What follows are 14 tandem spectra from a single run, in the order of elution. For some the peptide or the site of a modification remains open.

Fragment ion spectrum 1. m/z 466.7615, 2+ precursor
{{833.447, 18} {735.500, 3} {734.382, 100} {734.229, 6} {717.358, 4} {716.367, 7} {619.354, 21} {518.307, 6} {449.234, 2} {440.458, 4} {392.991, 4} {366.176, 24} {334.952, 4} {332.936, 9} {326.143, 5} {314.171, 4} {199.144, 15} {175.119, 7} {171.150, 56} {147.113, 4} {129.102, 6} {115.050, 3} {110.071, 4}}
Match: VVDTTK[GG]R
Reliability: 0.99
Matched peaks:
734.382: y(5)
171.150: a(2)
619.354: y(4)
833.447: y(6)
199.144: b(2)
175.119: y(1)
716.367: y(5)-H2O
518.307: y(3)
314.171: b(3)
717.358: y(5)-NH3

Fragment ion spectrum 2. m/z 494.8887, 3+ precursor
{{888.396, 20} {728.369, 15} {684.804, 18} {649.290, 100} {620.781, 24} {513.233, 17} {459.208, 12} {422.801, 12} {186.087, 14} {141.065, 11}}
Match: GGAGGGTHC[Carbamidomethyl]SSPQGPR
Reliability: 0.90
Matched peaks:
649.290: y(13)(2+)
620.781: y(12)(2+)
888.396: y(8)
684.804: y(14)(2+)
513.233: y(9)(2+)
728.369: y(7)
186.087: b(3)

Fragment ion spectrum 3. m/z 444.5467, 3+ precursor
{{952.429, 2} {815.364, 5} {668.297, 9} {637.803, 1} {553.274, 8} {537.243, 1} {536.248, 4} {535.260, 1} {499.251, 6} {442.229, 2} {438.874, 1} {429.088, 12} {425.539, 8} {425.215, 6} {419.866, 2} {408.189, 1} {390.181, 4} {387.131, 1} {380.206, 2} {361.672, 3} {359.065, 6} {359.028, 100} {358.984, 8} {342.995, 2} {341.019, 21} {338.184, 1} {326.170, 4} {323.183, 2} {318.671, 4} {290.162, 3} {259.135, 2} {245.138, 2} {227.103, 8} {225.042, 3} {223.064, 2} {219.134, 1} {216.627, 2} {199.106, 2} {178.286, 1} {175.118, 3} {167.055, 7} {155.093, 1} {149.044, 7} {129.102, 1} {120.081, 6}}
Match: HK[GG]HFDQSYR
Reliability: 0.99
Matched peaks:
668.297: y(5)
553.274: y(4)
120.081: F immonium
499.251: b(3)-H2O
425.215: y(3)
815.364: y(6)
390.181: b(5)(2+)
536.248: y(4)-NH3
175.118: y(1)
259.135: b(3)(2+)
380.206: b(2)
952.429: y(7)
338.184: y(2)
438.874: prec-NH3(3+)
535.260: y(4)-H2O
408.189: y(6)(2+)

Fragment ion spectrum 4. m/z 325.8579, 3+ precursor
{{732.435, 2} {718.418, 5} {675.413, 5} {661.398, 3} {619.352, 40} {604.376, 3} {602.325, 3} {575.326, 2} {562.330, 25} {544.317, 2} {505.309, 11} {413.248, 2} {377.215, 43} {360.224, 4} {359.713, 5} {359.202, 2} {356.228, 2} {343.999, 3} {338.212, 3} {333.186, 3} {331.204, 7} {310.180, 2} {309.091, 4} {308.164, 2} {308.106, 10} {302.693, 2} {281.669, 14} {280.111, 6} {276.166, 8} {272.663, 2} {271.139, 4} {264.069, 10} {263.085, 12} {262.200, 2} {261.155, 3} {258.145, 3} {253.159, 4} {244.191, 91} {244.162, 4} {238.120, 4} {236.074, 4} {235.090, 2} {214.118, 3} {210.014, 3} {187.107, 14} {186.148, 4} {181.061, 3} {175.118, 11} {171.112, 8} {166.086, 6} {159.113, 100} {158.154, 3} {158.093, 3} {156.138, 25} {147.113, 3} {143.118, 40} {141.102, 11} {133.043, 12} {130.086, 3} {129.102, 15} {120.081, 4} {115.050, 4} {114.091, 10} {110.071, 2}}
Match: SVAVK[GG]TTR
Reliability: 0.99
Matched peaks:
159.113: a(2)
377.215: y(3)
619.352: y(4)
187.107: b(2)
175.118: y(1)
276.166: y(2)
359.713: y(5)(2+)
718.418: y(5)
602.325: y(4)-NH3
258.145: b(3)
158.093: y(1)-NH3
310.180: y(4)(2+)
413.248: int. AVK[GG]
359.202: y(3)-H2O

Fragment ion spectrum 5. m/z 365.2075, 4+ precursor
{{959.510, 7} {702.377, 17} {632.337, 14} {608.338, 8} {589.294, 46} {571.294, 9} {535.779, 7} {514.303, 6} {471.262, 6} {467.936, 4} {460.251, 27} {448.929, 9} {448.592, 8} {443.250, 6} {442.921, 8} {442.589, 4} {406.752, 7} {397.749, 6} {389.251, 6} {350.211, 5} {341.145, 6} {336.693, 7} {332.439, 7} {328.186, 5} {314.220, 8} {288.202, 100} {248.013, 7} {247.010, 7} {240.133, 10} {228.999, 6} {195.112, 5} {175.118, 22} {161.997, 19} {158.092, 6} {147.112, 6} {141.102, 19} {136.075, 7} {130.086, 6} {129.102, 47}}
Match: KKQEK[GG]IEGDLR
Reliability: 0.80
Other candidates: KK[GG]QEKIEGDLR, probability 0.10; K[GG]KQEKIEGDLR, probability 0.05
Matched peaks (top candidate):
288.202: y(2)
129.102: b(2)(2+)
589.294: y(5)
460.251: y(4)
175.118: y(1)
702.377: y(6)
571.294: y(5)-H2O
158.092: y(1)-NH3
514.303: b(4)

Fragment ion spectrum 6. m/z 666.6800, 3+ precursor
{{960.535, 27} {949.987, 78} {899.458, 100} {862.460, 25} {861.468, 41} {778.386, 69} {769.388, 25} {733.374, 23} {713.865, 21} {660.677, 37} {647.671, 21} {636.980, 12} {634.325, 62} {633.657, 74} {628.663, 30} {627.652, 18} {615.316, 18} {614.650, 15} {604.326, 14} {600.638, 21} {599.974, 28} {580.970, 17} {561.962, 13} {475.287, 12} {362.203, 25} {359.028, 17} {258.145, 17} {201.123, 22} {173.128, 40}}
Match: VTK[GG]ENSHQVKEELSQK
Reliability: 0.99
Matched peaks:
899.458: y(14)(2+)
949.987: y(15)(2+)
633.657: y(15)(3+)
778.386: y(13)(2+)
861.468: y(7)
173.128: a(2)
660.677: prec-H2O(3+)
599.974: y(14)(3+)
960.535: y(8)
769.388: y(13)-H2O(2+)
362.203: y(3)
733.374: y(6)
201.123: b(2)
713.865: y(12)(2+)
258.145: y(2)-NH3
604.326: y(5)
475.287: y(4)

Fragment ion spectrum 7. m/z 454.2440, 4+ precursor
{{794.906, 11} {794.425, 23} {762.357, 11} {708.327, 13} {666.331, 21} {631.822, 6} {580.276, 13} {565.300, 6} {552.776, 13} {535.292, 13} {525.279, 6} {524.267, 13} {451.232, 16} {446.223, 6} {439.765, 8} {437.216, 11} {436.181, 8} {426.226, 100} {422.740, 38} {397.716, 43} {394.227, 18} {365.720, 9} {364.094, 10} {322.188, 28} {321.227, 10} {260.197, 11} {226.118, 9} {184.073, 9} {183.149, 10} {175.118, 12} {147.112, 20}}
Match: KPLENKPGK[GG]QEEFR
Reliability: 0.95
Matched peaks:
322.188: y(2)
451.232: y(3)
552.776: y(8)(2+)
580.276: y(4)
708.327: y(5)
175.118: y(1)
794.906: y(12)(2+)
321.227: b(3)-H2O
226.118: y(3)(2+)
525.279: int. PGK[GG]Q
565.300: b(5)-NH3

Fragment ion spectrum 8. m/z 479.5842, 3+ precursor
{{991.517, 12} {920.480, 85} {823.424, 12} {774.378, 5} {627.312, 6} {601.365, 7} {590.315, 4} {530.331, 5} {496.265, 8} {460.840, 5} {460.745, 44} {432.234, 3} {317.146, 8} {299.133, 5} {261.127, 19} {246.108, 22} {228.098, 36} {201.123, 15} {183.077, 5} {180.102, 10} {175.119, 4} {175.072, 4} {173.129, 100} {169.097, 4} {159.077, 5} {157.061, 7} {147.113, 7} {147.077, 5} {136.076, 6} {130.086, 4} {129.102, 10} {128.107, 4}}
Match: SISSAAPSK[GG]EAFK
Reliability: 0.90
Matched peaks:
173.129: a(2)
920.480: y(7)
460.745: y(7)(2+)
228.098: int. SSA-H2O
246.108: int. SSA
201.123: b(2)
823.424: y(6)
991.517: y(8)
129.102: y(1)-H2O
317.146: int. SSAA
496.265: y(8)(2+)
147.113: y(1)
157.061: int. SS-H2O
627.312: int. PSK[GG]EA
774.378: int. PSK[GG]EAF
147.077: int. SS-CO
159.077: int. SA
175.072: int. SS
169.097: int. AP
130.086: y(1)-NH3

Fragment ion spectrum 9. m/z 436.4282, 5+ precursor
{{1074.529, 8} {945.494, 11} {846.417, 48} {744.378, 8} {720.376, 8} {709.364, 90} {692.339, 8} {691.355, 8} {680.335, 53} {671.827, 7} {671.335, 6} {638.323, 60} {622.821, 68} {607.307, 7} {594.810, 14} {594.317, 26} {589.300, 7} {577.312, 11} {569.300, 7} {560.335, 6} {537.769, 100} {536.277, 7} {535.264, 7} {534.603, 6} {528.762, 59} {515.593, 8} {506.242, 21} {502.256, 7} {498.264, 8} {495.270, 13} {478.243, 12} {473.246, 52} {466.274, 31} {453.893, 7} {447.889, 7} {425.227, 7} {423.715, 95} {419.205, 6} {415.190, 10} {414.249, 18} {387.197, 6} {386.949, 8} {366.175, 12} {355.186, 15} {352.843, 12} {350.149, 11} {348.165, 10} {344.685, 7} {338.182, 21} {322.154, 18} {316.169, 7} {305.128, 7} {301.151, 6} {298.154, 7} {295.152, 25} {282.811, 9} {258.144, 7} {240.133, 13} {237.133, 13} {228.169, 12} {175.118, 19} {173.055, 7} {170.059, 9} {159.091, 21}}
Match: VKWYK[GG]DGIEVHAGDKYR
Reliability: 0.95
Matched peaks:
537.769: y(9)(2+)
423.715: y(7)(2+)
709.364: y(6)
622.821: y(11)(2+)
638.323: y(5)
528.762: y(9)-H2O(2+)
680.335: y(12)(2+)
473.246: y(8)(2+)
846.417: y(7)
466.274: y(3)
594.317: y(10)(2+)
159.091: W immonium
338.182: y(2)
175.118: y(1)
322.154: int. WY-CO
414.249: b(3)
355.186: y(6)(2+)
237.133: int. VH
366.175: int. EVH
478.243: int. KWY
228.169: b(2)
577.312: b(4)
945.494: y(8)
350.149: int. WY
348.165: int. EVH-H2O
415.190: int. K[GG]DG
282.811: y(7)(3+)
692.339: y(6)-NH3
720.376: int. KWYK[GG]
1074.529: y(9)
691.355: y(6)-H2O
453.893: y(12)(3+)
671.827: y(12)-NH3(2+)
173.055: int. DG
671.335: y(12)-H2O(2+)
301.151: int. GDK
534.603: y(13)(3+)

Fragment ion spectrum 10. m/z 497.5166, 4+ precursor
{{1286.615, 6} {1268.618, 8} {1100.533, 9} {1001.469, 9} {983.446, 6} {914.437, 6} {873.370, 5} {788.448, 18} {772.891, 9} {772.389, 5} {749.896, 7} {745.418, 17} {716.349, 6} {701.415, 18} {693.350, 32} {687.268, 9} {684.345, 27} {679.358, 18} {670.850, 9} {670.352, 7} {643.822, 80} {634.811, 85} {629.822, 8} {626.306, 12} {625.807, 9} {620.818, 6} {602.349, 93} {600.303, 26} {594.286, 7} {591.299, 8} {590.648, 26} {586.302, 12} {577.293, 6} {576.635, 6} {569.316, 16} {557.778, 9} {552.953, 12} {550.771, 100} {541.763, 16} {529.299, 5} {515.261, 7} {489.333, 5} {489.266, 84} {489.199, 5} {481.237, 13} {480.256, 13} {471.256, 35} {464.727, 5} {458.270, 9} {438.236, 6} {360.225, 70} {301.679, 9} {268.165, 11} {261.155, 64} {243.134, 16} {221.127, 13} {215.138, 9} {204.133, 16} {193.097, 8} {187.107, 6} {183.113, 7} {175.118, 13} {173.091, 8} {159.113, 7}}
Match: ATLKDDRGQDVSVLEVGGK
Reliability: 0.99
Matched peaks:
550.771: b(10)(2+)
602.349: y(6)
634.811: b(12)-H2O(2+)
489.266: y(5)
643.822: b(12)(2+)
360.225: y(4)
261.155: y(3)
471.256: y(5)-H2O
693.350: b(13)(2+)
684.345: b(13)-H2O(2+)
600.303: b(11)(2+)
788.448: y(8)
701.415: y(7)
243.134: int. LE
541.763: b(10)-H2O(2+)
204.133: y(2)
626.306: b(6)-H2O
268.165: b(3)-H2O
1100.533: b(10)
301.679: y(6)(2+)
215.138: int. TL
1268.618: b(12)-H2O
173.091: b(2)
591.299: b(11)-H2O(2+)
749.896: b(14)(2+)
187.107: y(2)-NH3
1286.615: b(12)
529.299: b(5)

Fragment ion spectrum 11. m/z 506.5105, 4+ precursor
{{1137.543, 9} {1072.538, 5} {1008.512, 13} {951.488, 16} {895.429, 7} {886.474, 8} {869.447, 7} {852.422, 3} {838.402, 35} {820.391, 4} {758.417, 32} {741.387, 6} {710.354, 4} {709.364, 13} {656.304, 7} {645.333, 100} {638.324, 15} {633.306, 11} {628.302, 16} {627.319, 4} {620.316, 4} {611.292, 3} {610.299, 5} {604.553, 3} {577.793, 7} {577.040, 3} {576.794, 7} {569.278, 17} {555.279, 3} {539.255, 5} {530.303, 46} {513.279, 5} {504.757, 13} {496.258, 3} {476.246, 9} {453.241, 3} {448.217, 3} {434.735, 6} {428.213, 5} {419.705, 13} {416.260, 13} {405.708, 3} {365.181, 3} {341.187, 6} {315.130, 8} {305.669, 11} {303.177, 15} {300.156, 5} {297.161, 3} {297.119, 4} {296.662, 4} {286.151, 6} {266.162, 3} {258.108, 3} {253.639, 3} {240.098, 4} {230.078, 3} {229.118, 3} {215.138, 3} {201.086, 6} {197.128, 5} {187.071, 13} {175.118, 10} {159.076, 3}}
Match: KHADSVAELGEQIDNLQR
Reliability: 0.99
Matched peaks:
645.333: y(5)
530.303: y(4)
838.402: b(8)
758.417: y(6)
569.278: b(11)(2+)
628.302: y(5)-NH3
951.488: b(9)
303.177: y(2)
638.324: b(6)
416.260: y(3)
187.071: int. AD
419.705: b(8)(2+)
709.364: b(7)
1008.512: b(10)
504.757: b(10)(2+)
633.306: b(12)(2+)
175.118: y(1)
1137.543: b(11)
476.246: b(9)(2+)
315.130: int. GEQ
886.474: y(7)
869.447: y(7)-NH3
201.086: int. AE
286.151: y(2)-NH3
434.735: y(7)-H2O(2+)
741.387: y(6)-NH3
539.255: b(5)
513.279: y(4)-NH3
428.213: int. LGEQ
300.156: int. VAE
1072.538: y(9)
240.098: int. EQ-H2O
820.391: b(8)-H2O
620.316: b(6)-H2O
297.119: int. GEQ-H2O
627.319: y(5)-H2O
258.108: int. EQ
229.118: int. ID
852.422: b(16)-NH3(2+)
266.162: b(2)
159.076: int. AD-CO
230.078: int. DN

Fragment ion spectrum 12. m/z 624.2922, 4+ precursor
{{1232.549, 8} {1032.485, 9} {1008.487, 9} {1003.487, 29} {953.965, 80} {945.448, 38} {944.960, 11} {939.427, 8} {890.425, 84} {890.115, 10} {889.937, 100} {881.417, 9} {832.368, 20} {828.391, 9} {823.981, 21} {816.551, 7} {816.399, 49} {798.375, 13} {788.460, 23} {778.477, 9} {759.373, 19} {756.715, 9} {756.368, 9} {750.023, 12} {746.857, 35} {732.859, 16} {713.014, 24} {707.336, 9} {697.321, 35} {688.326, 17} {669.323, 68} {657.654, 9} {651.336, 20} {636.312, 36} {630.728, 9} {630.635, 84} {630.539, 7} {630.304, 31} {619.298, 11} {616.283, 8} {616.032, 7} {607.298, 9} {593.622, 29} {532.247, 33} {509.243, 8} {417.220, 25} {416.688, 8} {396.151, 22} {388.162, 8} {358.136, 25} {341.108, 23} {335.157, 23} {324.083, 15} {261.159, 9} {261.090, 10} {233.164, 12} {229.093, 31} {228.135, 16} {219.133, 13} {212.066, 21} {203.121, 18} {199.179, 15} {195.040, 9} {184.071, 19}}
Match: NNEMVQFNTDRISLYHDNAGR
Reliability: 0.99
Matched peaks:
889.937: y(15)(2+)
953.965: y(16)(2+)
669.323: y(17)(3+)
816.399: y(14)(2+)
945.448: y(8)
636.312: y(16)(3+)
532.247: y(5)
229.093: b(2)
1003.487: y(17)(2+)
593.622: y(15)(3+)
417.220: y(4)
358.136: b(3)
713.014: y(18)(3+)
341.108: b(3)-NH3
335.157: y(6)(2+)
212.066: b(2)-NH3
651.336: y(11)(2+)
832.368: y(7)
759.373: y(13)(2+)
228.135: int. VQ
944.960: y(16)-H2O(2+)
261.090: int. EM
881.417: y(15)-NH3(2+)
1032.485: y(9)
416.688: y(7)(2+)

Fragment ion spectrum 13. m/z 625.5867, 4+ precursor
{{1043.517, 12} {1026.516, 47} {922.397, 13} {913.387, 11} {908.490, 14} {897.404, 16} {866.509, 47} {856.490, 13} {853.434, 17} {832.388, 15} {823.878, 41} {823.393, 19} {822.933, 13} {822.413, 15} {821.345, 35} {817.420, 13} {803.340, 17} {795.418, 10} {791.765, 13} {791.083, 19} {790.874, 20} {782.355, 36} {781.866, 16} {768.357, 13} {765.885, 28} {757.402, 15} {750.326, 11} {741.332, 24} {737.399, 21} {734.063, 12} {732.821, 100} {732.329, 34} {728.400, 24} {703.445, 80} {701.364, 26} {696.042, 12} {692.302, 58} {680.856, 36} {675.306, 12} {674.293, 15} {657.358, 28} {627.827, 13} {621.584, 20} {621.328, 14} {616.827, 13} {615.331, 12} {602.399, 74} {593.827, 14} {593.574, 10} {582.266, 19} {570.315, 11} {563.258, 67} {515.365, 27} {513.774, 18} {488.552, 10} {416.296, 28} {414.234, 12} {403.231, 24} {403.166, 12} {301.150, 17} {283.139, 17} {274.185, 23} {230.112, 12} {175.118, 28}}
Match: GATAIKDAKIEFDIC[Carbamidomethyl]YTSVLKR
Reliability: 0.99
Matched peaks:
703.445: y(6)
602.399: y(5)
866.509: y(7)
680.856: b(13)(2+)
416.296: y(3)
175.118: y(1)
765.885: y(12)(2+)
657.358: b(7)
515.365: y(4)
701.364: y(11)(2+)
728.400: b(8)
737.399: b(14)(2+)
621.584: prec-NH3(4+) iso1
791.083: y(20)(3+)
513.774: y(8)(2+)
283.139: b(4)-H2O
301.150: b(4)
757.402: y(19)(3+)
822.413: y(13)(2+)
621.328: prec-NH3(4+)
593.827: y(20)(4+) iso1
856.490: b(9)
817.420: b(15)(2+)
627.827: y(10)(2+)
414.234: b(5)
230.112: b(3)
696.042: y(17)(3+)
570.315: y(9)(2+)
593.574: y(20)(4+)
Likely also present: QGPHFAEYLHWDVTEEC[Carbamidomethyl]EVR (4+, m/z 626.28): y(2) 274.185, y(3) 403.231, y(4) 563.258, y(5) 692.302, y(6) 821.345, y(7) 922.397

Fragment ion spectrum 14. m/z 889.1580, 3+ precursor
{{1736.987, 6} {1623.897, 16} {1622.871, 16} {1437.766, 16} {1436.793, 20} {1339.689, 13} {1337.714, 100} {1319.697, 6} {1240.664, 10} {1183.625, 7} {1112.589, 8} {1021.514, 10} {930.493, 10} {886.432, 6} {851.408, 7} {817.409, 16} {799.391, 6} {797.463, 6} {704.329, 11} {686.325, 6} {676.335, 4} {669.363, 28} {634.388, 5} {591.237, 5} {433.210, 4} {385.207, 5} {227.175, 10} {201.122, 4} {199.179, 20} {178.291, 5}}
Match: ILDGFGDVLISVVPGSGK[GG]YFGLGLK
Reliability: 0.90
Matched peaks:
1337.714: y(12)
669.363: y(12)(2+)
199.179: a(2)
1436.793: y(13)
817.409: b(8)
1622.871: y(15)
930.493: b(9)
1240.664: y(11)
227.175: b(2)
1112.589: b(11)-H2O
1183.625: y(10)
1319.697: y(12)-H2O
799.391: b(8)-H2O
797.463: y(7)
385.207: int. GDVL
634.388: y(6)
201.122: int. IS
433.210: int. LDGF

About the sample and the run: The sample was taken from Mus musculus. The study asks whether the muscle-specific E3 ubiquitin ligase MuRF1 is required for muscle wasting caused by pancreatic cancer. Wild-type and MuRF1 knockout mice received orthotopic KPC pancreatic tumor cells or saline (sham), and tibialis anterior muscles were collected over tumor progression. This dataset covers the ubiquitinome, measured on pooled muscle samples per group. The sample: material: tibialis anterior muscle (pooled); extract: diGly (K-ε-GG) ubiquitin remnant peptide enrichment. Proteins were subjected to digestion with trypsin. MS instrument: Orbitrap Fusion Lumos | fragmentation: HCD.